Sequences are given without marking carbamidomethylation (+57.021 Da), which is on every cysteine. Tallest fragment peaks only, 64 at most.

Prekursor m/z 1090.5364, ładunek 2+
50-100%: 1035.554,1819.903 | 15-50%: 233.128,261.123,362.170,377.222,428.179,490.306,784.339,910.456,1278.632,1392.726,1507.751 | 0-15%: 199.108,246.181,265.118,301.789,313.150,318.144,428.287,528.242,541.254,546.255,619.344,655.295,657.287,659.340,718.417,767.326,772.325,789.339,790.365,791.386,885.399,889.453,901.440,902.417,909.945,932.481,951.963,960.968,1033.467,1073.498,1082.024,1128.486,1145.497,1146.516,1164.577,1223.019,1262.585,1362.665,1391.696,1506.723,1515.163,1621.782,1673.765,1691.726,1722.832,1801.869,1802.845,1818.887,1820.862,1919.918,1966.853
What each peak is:
246.181	y2
377.222	y3
490.306	y4
619.344	y5
718.417	y6
1035.554	y9
1164.577	y10
1278.632	y11
1506.723	y13
1818.887	y16
909.945	y16^2
1919.918	y17
261.123	b2
362.170	b3
789.339	b7
902.417	b8
1145.497	b10
1801.869	y16-NH3
901.440	y16-NH3^2
951.963	y17-NH3^2
657.287	b6-NH3
772.325	b7-NH3
885.399	b8-NH3
1128.486	b10-NH3
1673.765	b15-NH3
233.128	a2
1082.024	parent-NH3^2
199.108	internal TP
265.118	internal YT
313.150	internal PTN
318.144	internal PGY
428.179	internal PTND
546.255	internal PGYVE
659.340	internal PGYVEL
Peptide candidates:
  PYTPTNDLNEPGYVELMVK, confident
PTMs: none; Molecular formula: C98H150N22O32S; Error: +3.5 ppm; Share of listed intensity explained: 65%; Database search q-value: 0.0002; Protein match: NADH-cytochrome b5 reductase (SMACR_03076, A0A8S8ZR34); Residues: 133-151; Order taken from the database: P1-Y2, P4-N6, P11-Y13, V18-K19

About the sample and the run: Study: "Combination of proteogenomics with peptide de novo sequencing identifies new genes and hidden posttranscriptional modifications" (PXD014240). Biological source: Sordaria macrospora. The sample: strain: R19027 (wild type); genotype: wild type; genome: PRJNA391581; material: mycelium; time: 7 days; medium: BMM liquid medium; method: trypsin digestion, pH 8. Digestion protease: trypsin.